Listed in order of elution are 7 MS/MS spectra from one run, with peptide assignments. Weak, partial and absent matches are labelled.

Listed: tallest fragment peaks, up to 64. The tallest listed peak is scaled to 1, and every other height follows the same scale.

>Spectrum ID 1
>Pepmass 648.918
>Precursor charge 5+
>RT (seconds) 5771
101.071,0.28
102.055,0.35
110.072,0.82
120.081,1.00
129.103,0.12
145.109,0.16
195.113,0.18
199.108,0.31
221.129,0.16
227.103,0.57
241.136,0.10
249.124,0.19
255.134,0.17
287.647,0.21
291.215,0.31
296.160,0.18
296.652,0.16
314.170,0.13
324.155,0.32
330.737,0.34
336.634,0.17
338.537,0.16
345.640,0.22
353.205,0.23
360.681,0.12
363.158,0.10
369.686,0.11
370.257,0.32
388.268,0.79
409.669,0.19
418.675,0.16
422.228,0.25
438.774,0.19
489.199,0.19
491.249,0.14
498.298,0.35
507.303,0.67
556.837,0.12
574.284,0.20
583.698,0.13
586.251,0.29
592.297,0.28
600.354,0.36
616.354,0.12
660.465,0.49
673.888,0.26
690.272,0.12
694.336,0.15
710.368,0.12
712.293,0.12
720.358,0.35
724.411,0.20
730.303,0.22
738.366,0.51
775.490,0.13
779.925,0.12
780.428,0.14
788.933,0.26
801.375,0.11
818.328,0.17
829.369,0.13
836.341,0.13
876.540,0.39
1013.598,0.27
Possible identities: {"[iTRAQ4plex]-AHS[Phospho]STQPPEFDSGVETFSVHTDK[iTRAQ4plex]PK[iTRAQ4plex]": "highly likely", "[iTRAQ4plex]-AHSS[Phospho]TQPPEFDSGVETFSVHTDK[iTRAQ4plex]PK[iTRAQ4plex]": "less likely"}
Calculated mass: 3239.5502 Da
Peaks accounted for, taking the likeliest candidate:
120.081 → Imm-F
110.072 → Imm-H
388.268 → y(2)
507.303 → y(6)^2+
227.103 → PE internal
738.366 → b(6)-H3PO4
660.465 → y(3)
876.540 → y(5)
600.354 → y(8)^2+
102.055 → Imm-E
498.298 → y(6)-H2O^2+
330.737 → y(3)^2+
324.155 → PPE internal
370.257 → y(2)-H2O
291.215 → y(1)
199.108 → PE-CO internal
586.251 → PPEFD internal
101.071 → Imm-Q
1013.598 → y(6)
788.933 → y(11)^2+
673.888 → y(9)^2+
422.228 → b(3)-H3PO4
353.205 → b(2)
345.640 → b(5)-H2O^2+
724.411 → y(10)^2+
438.774 → y(5)^2+
249.124 → TF internal
409.669 → b(6)-H2O^2+
489.199 → PEFD internal
195.113 → PP internal
255.134 → b(4)-H3PO4^2+
818.328 → b(6)-H2O
338.537 → y(6)^3+
145.109 → whole tag
418.675 → b(6)^2+
221.129 → TF-CO internal
780.428 → y(11)-H2O^2+ isotope
836.341 → b(6)
775.490 → y(4)
556.837 → y(7)^2+
779.925 → y(11)-H2O^2+
690.272 → b(5)-H2O
369.686 → b(6)-H3PO4^2+

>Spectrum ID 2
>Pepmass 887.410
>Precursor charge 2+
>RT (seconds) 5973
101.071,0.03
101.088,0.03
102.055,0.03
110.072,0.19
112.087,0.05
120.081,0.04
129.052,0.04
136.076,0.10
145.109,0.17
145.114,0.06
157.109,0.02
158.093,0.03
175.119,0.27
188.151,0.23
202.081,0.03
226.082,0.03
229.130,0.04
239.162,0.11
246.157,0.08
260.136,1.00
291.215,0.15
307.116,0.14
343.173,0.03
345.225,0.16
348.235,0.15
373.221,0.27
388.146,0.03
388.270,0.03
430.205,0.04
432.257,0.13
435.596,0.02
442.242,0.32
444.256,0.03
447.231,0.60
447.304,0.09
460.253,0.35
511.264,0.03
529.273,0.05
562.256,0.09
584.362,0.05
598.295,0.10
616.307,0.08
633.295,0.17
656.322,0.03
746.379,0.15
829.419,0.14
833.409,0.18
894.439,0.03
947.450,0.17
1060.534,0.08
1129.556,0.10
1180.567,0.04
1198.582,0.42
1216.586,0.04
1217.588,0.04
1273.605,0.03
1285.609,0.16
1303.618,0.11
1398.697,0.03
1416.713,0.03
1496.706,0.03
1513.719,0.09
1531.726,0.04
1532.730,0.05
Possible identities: {"[iTRAQ4plex]-DISSS[Phospho]LNSLADSNAR": "more likely than not", "[iTRAQ4plex]-DISS[Phospho]SLNSLADSNAR": "less likely"}
Peaks accounted for, taking the likeliest candidate:
260.136 → b(1)
447.231 → y(4)
460.253 → b(3)
442.242 → b(3)-H2O
373.221 → b(2)
175.119 → y(1)
833.409 → y(8)
947.450 → y(9)
145.109 → whole tag
633.295 → y(6)
345.225 → a(2)
746.379 → y(7)
432.257 → a(3)
1303.618 → y(13)-H3PO4
1129.556 → y(11)-H3PO4
562.256 → y(5)
616.307 → b(5)-H3PO4
246.157 → y(2)
1060.534 → y(10)
529.273 → b(4)-H2O
112.087 → Imm-R-NH3
1217.588 → y(12)-H3PO4 isotope
430.205 → y(4)-NH3
229.130 → y(2)-NH3
1216.586 → y(12)-H3PO4
158.093 → y(1)-NH3
202.081 → NS internal
1416.713 → y(14)-H3PO4
343.173 → y(3)-NH3
388.146 → ADSN internal
157.109 → y(1)-H2O

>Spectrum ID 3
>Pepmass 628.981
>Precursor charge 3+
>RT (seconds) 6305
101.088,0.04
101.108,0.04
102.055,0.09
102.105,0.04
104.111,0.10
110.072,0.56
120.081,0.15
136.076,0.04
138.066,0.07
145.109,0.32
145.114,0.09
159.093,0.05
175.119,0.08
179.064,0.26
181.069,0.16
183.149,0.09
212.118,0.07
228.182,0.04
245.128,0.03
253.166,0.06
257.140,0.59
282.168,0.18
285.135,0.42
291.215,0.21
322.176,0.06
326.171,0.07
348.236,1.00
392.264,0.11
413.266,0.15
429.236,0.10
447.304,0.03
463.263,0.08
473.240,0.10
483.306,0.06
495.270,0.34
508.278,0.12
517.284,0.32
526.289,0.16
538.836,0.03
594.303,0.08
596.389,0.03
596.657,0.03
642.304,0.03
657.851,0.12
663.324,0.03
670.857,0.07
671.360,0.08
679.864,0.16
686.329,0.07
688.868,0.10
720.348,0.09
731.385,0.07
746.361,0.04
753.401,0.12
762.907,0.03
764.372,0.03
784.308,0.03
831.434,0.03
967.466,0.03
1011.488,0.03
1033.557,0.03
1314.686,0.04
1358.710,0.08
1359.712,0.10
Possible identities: {"[iTRAQ4plex]-HFPLDLRTS[Phospho]MDGK[iTRAQ4plex]": "more likely than not", "[iTRAQ4plex]-HFPLDLRT[Phospho]SMDGK[iTRAQ4plex]": "less likely"}
Peaks accounted for, taking the likeliest candidate:
348.236 → y(2)
110.072 → Imm-H
145.109 → whole tag
517.284 → y(8)-H3PO4^2+
291.215 → y(1)
282.168 → b(1)
526.289 → b(3)
679.864 → y(11)-H3PO4^2+
120.081 → Imm-F
753.401 → y(12)-H3PO4^2+
508.278 → b(3)-H2O
473.240 → FPLD internal
1359.712 → y(11)-H3PO4 isotope
429.236 → b(2)
1358.710 → y(11)-H3PO4
463.263 → y(3)
594.303 → y(4)
326.171 → PLD internal
663.324 → y(5)-H3PO4
764.372 → y(6)-H3PO4
245.128 → FP internal
1033.557 → y(8)-H3PO4

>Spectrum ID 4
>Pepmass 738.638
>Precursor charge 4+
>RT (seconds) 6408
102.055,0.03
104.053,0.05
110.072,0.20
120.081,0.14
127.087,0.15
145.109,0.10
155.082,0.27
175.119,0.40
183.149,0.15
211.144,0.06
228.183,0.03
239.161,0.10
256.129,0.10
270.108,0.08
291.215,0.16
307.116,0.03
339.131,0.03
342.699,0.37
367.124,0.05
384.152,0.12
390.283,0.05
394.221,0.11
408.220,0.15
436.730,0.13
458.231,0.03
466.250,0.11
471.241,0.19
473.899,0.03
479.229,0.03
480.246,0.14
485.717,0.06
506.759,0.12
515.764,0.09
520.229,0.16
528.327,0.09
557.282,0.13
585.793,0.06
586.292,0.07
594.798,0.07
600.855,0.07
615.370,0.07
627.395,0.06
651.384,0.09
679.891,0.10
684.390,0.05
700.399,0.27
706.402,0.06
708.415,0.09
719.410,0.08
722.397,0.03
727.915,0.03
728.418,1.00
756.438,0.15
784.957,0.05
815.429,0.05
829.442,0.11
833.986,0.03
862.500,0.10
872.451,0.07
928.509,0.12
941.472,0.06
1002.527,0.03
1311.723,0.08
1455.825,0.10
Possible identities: {"[iTRAQ4plex]-VRTNS[Phospho]MGSATGPLPGTK[iTRAQ4plex]VEPTLVDR": "almost certain"}
Calculated mass: 2950.5191 Da
Peaks accounted for:
728.418 → y(12)^2+
175.119 → y(1)
342.699 → b(5)-H3PO4^2+
700.399 → y(6)
155.082 → GP internal
520.229 → b(8)-H2O^2+
408.220 → b(6)-H3PO4^2+
756.438 → PGTK[iTRAQ4plex]VE internal
183.149 → PL-CO internal
127.087 → GP-CO internal
480.246 → b(8)-H3PO4^2+
436.730 → b(7)-H3PO4^2+
928.509 → y(8)
829.442 → y(7)
679.891 → y(11)^2+
256.129 → TGP internal
145.109 → whole tag
1455.825 → y(12)
651.384 → y(10)^2+
515.764 → b(9)-H3PO4^2+
528.327 → PGTK[iTRAQ4plex] internal
719.410 → y(12)-H2O^2+
872.451 → b(7)-H3PO4
600.855 → y(9)^2+
594.798 → b(11)-H3PO4^2+
615.370 → b(4)
627.395 → PGTK[iTRAQ4plex]V internal
485.717 → b(7)^2+
211.144 → PL internal
104.053 → Imm-M
815.429 → b(6)-H3PO4
684.390 → b(5)-H3PO4
784.957 → y(13)^2+
102.055 → Imm-E

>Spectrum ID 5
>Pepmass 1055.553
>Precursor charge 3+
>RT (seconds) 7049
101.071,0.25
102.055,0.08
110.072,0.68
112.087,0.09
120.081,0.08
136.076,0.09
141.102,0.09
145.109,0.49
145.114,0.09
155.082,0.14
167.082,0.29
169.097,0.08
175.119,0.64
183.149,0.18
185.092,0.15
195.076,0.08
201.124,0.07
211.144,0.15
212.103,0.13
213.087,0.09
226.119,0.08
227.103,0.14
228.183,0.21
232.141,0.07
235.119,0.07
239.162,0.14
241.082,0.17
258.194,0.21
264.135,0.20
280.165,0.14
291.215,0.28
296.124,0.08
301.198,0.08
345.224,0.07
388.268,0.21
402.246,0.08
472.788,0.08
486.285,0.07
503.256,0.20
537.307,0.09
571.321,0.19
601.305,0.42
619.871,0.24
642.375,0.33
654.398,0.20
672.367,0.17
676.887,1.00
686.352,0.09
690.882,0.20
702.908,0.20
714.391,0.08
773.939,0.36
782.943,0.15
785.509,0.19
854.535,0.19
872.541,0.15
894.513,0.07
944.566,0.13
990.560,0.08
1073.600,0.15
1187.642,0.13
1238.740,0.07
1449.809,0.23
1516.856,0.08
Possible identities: {"[iTRAQ4plex]-LSPAK[iTRAQ4plex]SPSLS[Phospho]PSPPS[Phospho]PIEK[iTRAQ4plex]TPLGER": "about even", "[iTRAQ4plex]-LSPAK[iTRAQ4plex]SPS[Phospho]LSPSPPS[Phospho]PIEK[iTRAQ4plex]TPLGER": "less likely", "[iTRAQ4plex]-LSPAK[iTRAQ4plex]SPSLS[Phospho]PS[Phospho]PPSPIEK[iTRAQ4plex]TPLGER": "less likely", "[iTRAQ4plex]-LSPAK[iTRAQ4plex]SPS[Phospho]LSPS[Phospho]PPSPIEK[iTRAQ4plex]TPLGER": "less likely"}
Peaks accounted for, taking the likeliest candidate:
676.887 → y(11)-H3PO4^2+
175.119 → y(1)
145.109 → whole tag
773.939 → y(13)-H3PO4^2+
642.375 → y(10)^2+
619.871 → b(10)-H3PO4^2+
1449.809 → y(12)-H3PO4
258.194 → b(1)
785.509 → b(5)
571.321 → y(5)
854.535 → b(6)-H2O
672.367 → y(6)
1073.600 → y(8)
872.541 → b(6)
944.566 → y(7)
537.307 → y(8)^2+
112.087 → Imm-R-NH3
102.055 → Imm-E
472.788 → y(7)^2+
1238.740 → b(10)-H3PO4
345.224 → b(2)

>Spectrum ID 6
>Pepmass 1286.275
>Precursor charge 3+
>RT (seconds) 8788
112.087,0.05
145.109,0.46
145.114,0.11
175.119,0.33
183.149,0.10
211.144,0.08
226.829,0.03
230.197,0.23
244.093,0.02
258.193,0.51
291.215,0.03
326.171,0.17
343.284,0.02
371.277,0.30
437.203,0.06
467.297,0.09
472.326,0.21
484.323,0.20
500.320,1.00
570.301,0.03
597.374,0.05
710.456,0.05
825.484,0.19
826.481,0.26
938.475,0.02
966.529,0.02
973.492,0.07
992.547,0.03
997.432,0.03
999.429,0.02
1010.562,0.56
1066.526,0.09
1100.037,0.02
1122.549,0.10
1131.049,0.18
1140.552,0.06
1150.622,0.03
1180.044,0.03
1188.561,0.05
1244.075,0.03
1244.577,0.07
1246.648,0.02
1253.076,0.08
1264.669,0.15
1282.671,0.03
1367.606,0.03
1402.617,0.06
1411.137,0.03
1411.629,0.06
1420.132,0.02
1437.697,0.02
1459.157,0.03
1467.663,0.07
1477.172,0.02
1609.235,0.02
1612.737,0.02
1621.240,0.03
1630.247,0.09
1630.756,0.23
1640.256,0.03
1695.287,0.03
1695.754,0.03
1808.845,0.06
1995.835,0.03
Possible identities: {"[iTRAQ4plex]-LLEPLDLSGGDEDEGEAAGGPRGDNAS[Phospho]PSPSGTPLVR": "highly likely"}
Calculated mass: 3855.7922 Da
Peaks accounted for:
500.320 → b(3)
1010.562 → y(10)
258.193 → b(1)
145.109 → whole tag
175.119 → y(1)
371.277 → b(2)
826.481 → y(8)
1630.756 → y(34)-H3PO4^2+ isotope
230.197 → a(1)
472.326 → a(3)
484.323 → y(4)
825.484 → b(6)
1131.049 → y(24)-H3PO4^2+
326.171 → PLD internal
1264.669 → y(13)-H3PO4
183.149 → PL-CO internal
1066.526 → y(23)-H3PO4^2+
467.297 → y(4)-NH3
1630.247 → y(34)-H3PO4^2+
211.144 → PL internal
1253.076 → y(26)-H3PO4^2+
973.492 → y(21)-H3PO4^2+
1467.663 → y(31)-H3PO4^2+
1411.629 → y(30)-H3PO4^2+ isotope
710.456 → b(5)
1188.561 → y(25)-H3PO4^2+
597.374 → b(4)
112.087 → Imm-R-NH3
1411.137 → y(30)-H3PO4^2+
992.547 → y(10)-H2O
1367.606 → y(29)-H3PO4^2+
1150.622 → y(12)-H3PO4
1180.044 → y(24)^2+
343.284 → a(2)

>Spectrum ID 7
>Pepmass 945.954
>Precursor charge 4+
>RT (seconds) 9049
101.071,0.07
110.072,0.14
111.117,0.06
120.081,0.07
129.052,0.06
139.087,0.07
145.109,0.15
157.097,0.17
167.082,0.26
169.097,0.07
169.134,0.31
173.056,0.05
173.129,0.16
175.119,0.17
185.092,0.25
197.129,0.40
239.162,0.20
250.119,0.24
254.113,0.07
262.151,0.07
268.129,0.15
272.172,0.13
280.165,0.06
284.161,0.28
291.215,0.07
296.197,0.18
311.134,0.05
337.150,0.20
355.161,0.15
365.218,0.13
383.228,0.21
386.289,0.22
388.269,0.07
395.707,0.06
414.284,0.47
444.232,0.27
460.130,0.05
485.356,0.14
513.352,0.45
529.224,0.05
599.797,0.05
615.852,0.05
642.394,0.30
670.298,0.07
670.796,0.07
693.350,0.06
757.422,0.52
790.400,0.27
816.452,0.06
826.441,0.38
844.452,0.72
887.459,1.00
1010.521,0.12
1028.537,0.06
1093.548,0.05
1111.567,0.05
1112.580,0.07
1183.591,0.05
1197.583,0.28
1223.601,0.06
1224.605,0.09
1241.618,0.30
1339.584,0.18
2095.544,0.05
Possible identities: {"[iTRAQ4plex]-VGLVEDSPSTAGDGDDSPVVSLTVPSTS[Phospho]PPSSSGLSR": "about even", "[iTRAQ4plex]-VGLVEDSPSTAGDGDDSPVVSLTVPS[Phospho]TSPPSSSGLSR": "less likely", "[iTRAQ4plex]-VGLVEDSPSTAGDGDDSPVVSLTVPST[Phospho]SPPSSSGLSR": "less likely"}
Peaks accounted for, taking the likeliest candidate:
887.459 → y(9)
844.452 → b(7)
757.422 → b(6)
414.284 → b(3)
513.352 → b(4)
197.129 → PV internal
826.441 → b(7)-H2O
169.134 → PV-CO internal
1241.618 → y(13)-H3PO4
642.394 → b(5)
284.161 → SPV internal
444.232 → y(9)^2+
790.400 → y(8)
167.082 → SP-H2O internal
185.092 → SP internal
386.289 → a(3)
383.228 → SPVV internal
1339.584 → y(13)
296.197 → PVV internal
157.097 → SP-CO internal
175.119 → y(1)
145.109 → whole tag
485.356 → a(4)
1010.521 → b(9)-H2O
670.796 → y(13)^2+ isotope
670.298 → y(13)^2+
262.151 → y(2)
1028.537 → b(9)
816.452 → a(7)
693.350 → y(7)
395.707 → y(8)^2+
529.224 → PSTAGD internal
173.056 → GD internal
1111.567 → b(10)-H2O

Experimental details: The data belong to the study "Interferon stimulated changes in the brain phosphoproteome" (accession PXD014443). Organism(s): Mus musculus. The study asks how type I interferon (IFN-α) changes protein phosphorylation in the brain. Primary mouse microglia and astrocytes were treated with IFN-α for 0, 5, 15 and 30 min, and cerebella of transgenic GIFN39 mice with brain-targeted IFN-α production were compared with wild-type mice. Conditions were multiplexed with isobaric labels, and peptides were split into phospho-enriched and non-phosphorylated populations with HILIC fractionation. Digestion of the proteins employed trypsin. Instrument | Q Exactive.